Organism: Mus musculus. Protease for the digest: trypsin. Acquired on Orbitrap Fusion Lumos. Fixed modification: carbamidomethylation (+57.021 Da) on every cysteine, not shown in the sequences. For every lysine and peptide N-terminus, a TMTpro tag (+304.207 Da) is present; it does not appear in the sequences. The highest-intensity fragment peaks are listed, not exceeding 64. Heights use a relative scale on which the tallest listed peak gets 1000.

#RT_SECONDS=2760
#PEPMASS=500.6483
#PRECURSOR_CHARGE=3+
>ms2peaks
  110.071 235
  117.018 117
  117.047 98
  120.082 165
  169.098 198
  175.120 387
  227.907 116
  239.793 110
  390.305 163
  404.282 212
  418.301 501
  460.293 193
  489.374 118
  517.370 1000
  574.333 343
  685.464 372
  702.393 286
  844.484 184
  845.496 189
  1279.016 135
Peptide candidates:
1. LVPALQNAITR [0.99]
PTMs: only the fixed ones
Theoretical neutral mass: 1498.9156 Da
Precursor error: +5.0 ppm
Intensity explained: 70%
Bonds covered: 7 of 10
Residues whose order the peaks leave open: P3-A4, A8-T10
Fragment annotation: 169.10: int. PA | 175.12: y1 | 390.31: a1 | 418.30: b1 | 460.29: y4 | 489.37: a2 | 517.37: b2 | 574.33: y5 | 685.46: b4 | 702.39: y6